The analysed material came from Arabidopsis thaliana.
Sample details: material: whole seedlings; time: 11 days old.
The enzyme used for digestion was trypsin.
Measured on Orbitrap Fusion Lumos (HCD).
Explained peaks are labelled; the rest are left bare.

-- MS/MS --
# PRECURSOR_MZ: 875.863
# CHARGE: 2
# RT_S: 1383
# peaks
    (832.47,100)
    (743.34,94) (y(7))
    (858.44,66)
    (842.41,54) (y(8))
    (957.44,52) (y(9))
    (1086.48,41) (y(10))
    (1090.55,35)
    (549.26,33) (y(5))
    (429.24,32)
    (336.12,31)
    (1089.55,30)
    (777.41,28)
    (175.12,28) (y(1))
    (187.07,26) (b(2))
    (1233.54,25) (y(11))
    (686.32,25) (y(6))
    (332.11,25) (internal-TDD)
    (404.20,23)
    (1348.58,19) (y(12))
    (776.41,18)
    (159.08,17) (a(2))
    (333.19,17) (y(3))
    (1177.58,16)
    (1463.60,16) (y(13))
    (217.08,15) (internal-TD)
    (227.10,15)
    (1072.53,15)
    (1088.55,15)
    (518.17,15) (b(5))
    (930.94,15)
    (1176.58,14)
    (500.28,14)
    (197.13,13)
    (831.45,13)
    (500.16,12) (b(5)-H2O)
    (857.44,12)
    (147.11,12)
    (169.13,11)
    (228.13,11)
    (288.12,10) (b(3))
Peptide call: DATDDFEDVGHSESAR (very strong)
PTMs: none
Elemental formula: C70H103N21O32
Backbone bonds with an ion: 12 of 15
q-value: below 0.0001
Precursor neutral mass: 1749.711 Da
Order not fixed by the main ion series: D1-A2, S12-E13, S14-A15